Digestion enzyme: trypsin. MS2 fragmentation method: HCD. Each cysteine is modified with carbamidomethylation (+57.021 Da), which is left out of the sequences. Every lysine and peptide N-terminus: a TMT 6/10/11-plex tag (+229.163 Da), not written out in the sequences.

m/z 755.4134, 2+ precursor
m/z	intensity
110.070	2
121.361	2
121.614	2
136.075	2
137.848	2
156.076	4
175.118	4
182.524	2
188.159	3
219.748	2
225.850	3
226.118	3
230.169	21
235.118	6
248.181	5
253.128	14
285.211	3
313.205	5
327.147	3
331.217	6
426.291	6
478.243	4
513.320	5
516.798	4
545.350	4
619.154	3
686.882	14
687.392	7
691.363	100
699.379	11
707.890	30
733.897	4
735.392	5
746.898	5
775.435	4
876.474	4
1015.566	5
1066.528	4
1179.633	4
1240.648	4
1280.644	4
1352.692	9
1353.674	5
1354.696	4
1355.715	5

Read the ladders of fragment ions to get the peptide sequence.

The precursor has m/z 755.4134 and charge 2+, which gives a neutral mass of 1508.812 Da.

y series (read from the C-terminus; start 19.018, water plus a proton):
y1 156.076: +137.058 = H
y2 253.128: +97.052 = P
y4 478.243: +225.115 = maybe P + Q; order not shown
y6 735.392: +257.149 = maybe R + T; order not shown
y? 1066.528: +331.136 = an unread stretch
Gap from the last y ion to MH+: 443.29 = maybe L/I + T, after taking off the terminal +229.16; order not shown

b-ion series, N-terminus onward, starting at 1.007 (a proton):
b1 331.217: +330.210 = T with the terminal +229.16
b3 545.350: +214.133 = maybe L/I + T; order not shown
b5 775.435: +230.085 = maybe E + T; order not shown
b6 876.474: +101.039 = T

The complement of y 1066.528 lies 113.08 from b 331.217: L/I
The complement of y 1066.528 lies 101.05 from b 545.350: T
The complement of y 478.243 lies 156.11 from b 876.474: R

So far the sequence reads TLT[gap 230.085]TR[gap 225.115]PH, with masses in place of the unread parts. L is written for L/I.

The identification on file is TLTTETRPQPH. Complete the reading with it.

The gap of 230.085 is TE, calculated 230.090.
The gap of 225.115 is PQ, calculated 225.111.
Calculated mass 1508.815 Da; observed 1508.812 Da.

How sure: 99%
What each peak is: 230.169 = whole tag, 253.128 = y2, 235.118 = y2-H2O, 426.291 = b2-H2O, 331.217 = b1, 746.898 = precursor-NH3^2, 735.392 = y6, 1015.566 = b7-NH3, 775.435 = b5, 156.076 = y1, 1066.528 = y9, 516.798 = b7^2, 876.474 = b6, 478.243 = y4, 545.350 = b3, 1179.633 = y10, 110.070 = imm H